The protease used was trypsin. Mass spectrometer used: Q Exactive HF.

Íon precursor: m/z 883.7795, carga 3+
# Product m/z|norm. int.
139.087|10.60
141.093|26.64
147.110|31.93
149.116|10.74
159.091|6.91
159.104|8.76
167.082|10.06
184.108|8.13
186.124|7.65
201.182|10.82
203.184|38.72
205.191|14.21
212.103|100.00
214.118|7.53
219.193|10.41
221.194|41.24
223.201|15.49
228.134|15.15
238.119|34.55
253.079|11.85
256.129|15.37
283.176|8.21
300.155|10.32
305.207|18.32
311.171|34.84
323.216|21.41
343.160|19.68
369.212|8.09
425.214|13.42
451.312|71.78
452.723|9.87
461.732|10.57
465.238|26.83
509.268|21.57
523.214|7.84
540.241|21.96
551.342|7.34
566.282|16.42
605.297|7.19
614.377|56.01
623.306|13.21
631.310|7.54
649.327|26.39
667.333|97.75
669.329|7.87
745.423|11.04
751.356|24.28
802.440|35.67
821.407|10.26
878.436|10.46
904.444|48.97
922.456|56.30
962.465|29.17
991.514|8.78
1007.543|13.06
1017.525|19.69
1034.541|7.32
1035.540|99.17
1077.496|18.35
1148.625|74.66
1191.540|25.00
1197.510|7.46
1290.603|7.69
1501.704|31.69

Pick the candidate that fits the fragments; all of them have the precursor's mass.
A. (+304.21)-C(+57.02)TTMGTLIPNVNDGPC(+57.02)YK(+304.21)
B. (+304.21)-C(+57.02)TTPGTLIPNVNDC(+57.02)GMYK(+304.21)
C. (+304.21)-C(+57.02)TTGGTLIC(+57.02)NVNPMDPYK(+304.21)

B, peptide (+304.21)-C(+57.02)TTPGTLIPNVNDC(+57.02)GMYK(+304.21). Match counts for b and y ions: 5 for A, 17 for B and 5 for C.

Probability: 99%
Assigned peaks: 184.108 is PN-CO internal, 186.124 is NV-CO internal, 212.103 is PN internal, 214.118 is NV internal, 238.119 is TPG-H2O internal, 256.129 is TPG internal, 300.155 is TTP internal, 311.171 is PNV internal, 369.212 is PGTL internal, 425.214 is PNVN internal, 451.312 is y1, 465.238 is b1, 540.241 is PNVND internal, 566.282 is b2, 614.377 is y2, 649.327 is b3-H2O, 667.333 is b3, 745.423 is y3, 751.356 is y10^2+, 802.440 is y4, 821.407 is b5, 904.444 is b6-H2O, 922.456 is b6, 962.465 is y5, 1007.543 is a7, 1017.525 is b7-H2O, 1035.540 is b7, 1077.496 is y6, 1148.625 is b8, 1191.540 is y7, 1290.603 is y8, 1501.704 is y10